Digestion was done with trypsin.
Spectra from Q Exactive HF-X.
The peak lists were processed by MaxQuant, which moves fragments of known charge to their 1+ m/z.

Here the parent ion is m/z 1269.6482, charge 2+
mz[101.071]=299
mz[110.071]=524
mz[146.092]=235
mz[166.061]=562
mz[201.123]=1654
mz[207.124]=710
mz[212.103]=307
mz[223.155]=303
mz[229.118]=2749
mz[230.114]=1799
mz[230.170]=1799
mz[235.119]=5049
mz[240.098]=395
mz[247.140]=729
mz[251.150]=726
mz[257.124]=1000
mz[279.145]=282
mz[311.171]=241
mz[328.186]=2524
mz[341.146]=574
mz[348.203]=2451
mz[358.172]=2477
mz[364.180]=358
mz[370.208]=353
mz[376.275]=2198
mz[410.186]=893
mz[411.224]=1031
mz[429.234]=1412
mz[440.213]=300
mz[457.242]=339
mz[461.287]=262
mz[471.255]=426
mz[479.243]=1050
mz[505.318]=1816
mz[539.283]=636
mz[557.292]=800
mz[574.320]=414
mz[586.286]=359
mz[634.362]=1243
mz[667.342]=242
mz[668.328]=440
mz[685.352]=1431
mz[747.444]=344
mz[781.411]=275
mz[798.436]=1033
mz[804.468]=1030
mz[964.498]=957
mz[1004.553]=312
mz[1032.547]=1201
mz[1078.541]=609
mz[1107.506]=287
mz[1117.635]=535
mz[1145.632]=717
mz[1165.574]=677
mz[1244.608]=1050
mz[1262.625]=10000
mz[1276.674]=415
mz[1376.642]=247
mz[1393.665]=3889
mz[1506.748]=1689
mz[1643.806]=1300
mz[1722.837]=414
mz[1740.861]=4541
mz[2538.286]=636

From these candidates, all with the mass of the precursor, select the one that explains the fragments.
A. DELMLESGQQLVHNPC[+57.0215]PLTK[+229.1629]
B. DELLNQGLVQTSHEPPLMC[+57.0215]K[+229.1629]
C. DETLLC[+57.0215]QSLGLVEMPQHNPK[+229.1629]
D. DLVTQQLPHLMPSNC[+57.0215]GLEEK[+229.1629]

The answer is D. Match counts for b and y ions: 1 for A, 2 for B, 1 for C and 22 for D.

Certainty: very high
Ion assignments: 376.275 -> y1+, 505.318 -> y2+, 634.362 -> y3+, 747.444 -> y4+, 804.468 -> y5+, 964.498 -> y6+, 1078.541 -> y7+, 1165.574 -> y8+, 1262.625 -> y9+, 1393.665 -> y10+, 1506.748 -> y11+, 1643.806 -> y12+, 1740.861 -> y13+, 229.118 -> b2+, 328.186 -> b3+, 429.234 -> b4+, 557.292 -> b5+, 685.352 -> b6+, 798.436 -> b7+, 1032.547 -> b9+, 1145.632 -> b10+, 1276.674 -> b11+, 1244.608 -> y9-H2O+, 1376.642 -> y10-NH3+, 1722.837 -> y13-H2O+, 411.224 -> b4-H2O+, 539.283 -> b5-H2O+, 667.342 -> b6-H2O+, 668.328 -> b6-NH3+, 781.411 -> b7-NH3+, 201.123 -> a2+, 1004.553 -> a9+, 1117.635 -> a10+, 2538.286 -> prec+, 207.124 -> internal PH-CO, 212.103 -> internal TQ-H2O, 223.155 -> internal HL-CO, 230.114 -> internal TQ, 235.119 -> internal PH, 251.150 -> internal HL, 257.124 -> internal QQ, 348.203 -> internal LPH, 358.172 -> internal TQQ, 370.208 -> internal QQL, 457.242 -> internal VTQQ, 461.287 -> internal LPHL, 471.255 -> internal TQQL, 479.243 -> internal PHLM, 101.071 -> Q immonium, 110.071 -> H immonium, 230.170 -> cleaved tag